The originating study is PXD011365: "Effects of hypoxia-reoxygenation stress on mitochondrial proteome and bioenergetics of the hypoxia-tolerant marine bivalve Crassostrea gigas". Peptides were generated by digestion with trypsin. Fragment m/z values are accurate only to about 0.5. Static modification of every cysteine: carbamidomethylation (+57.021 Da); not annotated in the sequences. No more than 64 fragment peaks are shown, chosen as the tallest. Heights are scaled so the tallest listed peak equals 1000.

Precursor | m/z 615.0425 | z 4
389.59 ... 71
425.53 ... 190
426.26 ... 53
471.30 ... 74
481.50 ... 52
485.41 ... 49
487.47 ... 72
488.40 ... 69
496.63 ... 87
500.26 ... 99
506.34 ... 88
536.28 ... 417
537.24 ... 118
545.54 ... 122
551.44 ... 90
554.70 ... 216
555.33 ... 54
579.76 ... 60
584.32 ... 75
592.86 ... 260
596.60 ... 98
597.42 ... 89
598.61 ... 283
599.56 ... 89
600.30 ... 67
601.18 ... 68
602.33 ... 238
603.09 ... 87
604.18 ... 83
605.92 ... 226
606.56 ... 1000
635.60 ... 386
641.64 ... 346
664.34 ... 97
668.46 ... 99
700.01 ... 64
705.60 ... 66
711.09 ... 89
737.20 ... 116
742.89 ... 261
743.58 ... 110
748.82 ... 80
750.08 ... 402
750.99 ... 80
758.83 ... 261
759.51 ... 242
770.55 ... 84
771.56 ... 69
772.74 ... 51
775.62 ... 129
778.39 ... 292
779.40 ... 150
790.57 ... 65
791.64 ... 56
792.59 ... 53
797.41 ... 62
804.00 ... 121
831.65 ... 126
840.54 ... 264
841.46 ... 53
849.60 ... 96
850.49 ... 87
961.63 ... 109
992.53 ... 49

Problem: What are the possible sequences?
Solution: NVEIMHIHTEGPGTYNQPEYK (high)

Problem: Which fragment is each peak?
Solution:
536.28 y(4)
664.34 y(5)
778.39 y(6)
471.30 y(7)(2+)
758.83 b(14)(2+)
840.54 b(15)(2+)
961.63 b(17)(2+)
641.64 b(17)(3+)
750.08 b(14)-H2O(2+)
537.24 y(4)+i
779.40 y(6)+i

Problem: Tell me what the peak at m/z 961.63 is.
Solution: The ion at m/z 961.63 is b(17)(2+), corresponding to the first 17 residues (NVEIMHIHTEGPGTYNQ), charge 2+.